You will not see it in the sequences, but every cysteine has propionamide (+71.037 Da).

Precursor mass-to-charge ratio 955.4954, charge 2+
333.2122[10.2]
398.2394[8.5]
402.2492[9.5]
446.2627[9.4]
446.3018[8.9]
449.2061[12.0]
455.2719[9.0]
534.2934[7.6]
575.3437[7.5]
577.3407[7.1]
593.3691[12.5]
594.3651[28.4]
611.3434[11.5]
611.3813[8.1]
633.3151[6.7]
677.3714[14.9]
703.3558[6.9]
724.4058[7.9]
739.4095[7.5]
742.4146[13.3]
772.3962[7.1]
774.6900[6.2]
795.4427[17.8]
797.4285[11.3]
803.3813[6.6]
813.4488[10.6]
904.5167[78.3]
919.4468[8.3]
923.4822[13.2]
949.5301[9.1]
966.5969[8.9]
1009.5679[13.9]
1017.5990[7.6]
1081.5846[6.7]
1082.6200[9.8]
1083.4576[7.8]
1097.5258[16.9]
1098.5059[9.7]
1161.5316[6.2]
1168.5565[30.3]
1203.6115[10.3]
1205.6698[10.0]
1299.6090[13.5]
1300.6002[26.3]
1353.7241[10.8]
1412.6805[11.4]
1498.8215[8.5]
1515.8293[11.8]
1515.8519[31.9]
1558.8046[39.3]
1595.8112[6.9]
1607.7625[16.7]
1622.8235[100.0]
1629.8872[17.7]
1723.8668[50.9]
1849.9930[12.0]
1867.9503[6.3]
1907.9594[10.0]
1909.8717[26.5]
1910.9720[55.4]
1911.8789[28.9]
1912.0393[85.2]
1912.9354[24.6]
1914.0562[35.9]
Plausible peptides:
1. SVTPLLMACNAYELSVK, probability 99%
Chemical formula: C84H140N20O26S2
Theoretical neutral mass: 1908.9689 Da
Bonds covered: 10 of 16
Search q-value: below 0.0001
Protein match: SURP and G-patch domain-containing protein 2 (SUGP2, Q8IX01)
Protein positions: 439-455
Neutral mass: 1908.976 Da
Order not fixed by the main ion series: S1-V2, P4-L5, N10-Y12, S15-K17
Assignments:
m/z 333.21: y3
m/z 446.30: y4
m/z 575.34: y5
m/z 923.48: y8
m/z 1097.53: y9
m/z 1168.56: y10
m/z 1299.61: y11
m/z 1412.68: y12
m/z 1622.82: y14
m/z 1723.87: y15
m/z 611.38: b6
m/z 742.41: b7
m/z 813.45: b8
m/z 593.37: b6-H2O
m/z 724.41: b7-H2O
m/z 795.44: b8-H2O

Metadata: The sample was taken from Homo sapiens. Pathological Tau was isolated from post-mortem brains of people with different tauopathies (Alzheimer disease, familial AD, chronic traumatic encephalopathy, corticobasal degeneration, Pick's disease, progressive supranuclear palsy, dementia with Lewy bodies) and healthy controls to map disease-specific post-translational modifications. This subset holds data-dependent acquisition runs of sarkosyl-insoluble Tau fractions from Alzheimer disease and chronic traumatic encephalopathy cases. Experimental condition: material: cerebral cortex; clinical group: chronic traumatic encephalopathy; extract: sarkosyl-insoluble fraction. Protease: trypsin. MS/MS acquired on timsTOF Pro.